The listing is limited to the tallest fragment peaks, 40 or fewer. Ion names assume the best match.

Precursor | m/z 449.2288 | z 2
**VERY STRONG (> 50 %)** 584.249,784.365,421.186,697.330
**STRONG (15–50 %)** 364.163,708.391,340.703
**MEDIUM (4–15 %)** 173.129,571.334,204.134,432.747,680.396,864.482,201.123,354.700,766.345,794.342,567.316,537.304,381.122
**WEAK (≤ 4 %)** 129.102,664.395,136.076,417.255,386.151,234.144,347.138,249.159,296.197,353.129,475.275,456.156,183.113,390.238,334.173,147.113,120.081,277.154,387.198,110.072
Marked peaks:
584.249 y5
784.365 y7
421.186 y4
697.330 y6
364.163 y3
173.129 a2
204.134 y2
201.123 b2
381.122 int(YGC(cam))
129.102 y1-H2O
136.076 Imm-Y
347.138 y3-NH3
249.159 int(LY-CO)
296.197 b3-H2O
183.113 b2-H2O
334.173 int(LYG)
147.113 y1
277.154 int(LY)
Proposed peptide: ISLYGC(cam)GK
Confidence: secure, 99%
Molecular formula: C39H64N10O12S
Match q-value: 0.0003
Source protein: Uncharacterized protein (PPAR00522_LOCUS1802, A0A7S0UKM7)
Order taken from the database: none

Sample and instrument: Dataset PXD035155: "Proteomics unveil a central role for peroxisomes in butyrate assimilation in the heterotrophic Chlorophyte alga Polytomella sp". The origin of the sample is Polytomella sp. SAG 198.80. Recorded for this sample: strain: SAG 198.80; material: cells; medium: HBP medium with butyrate (1 gC/L); time: exponential growth phase. Proteolytic enzyme: trypsin. MS used: Q Exactive HF.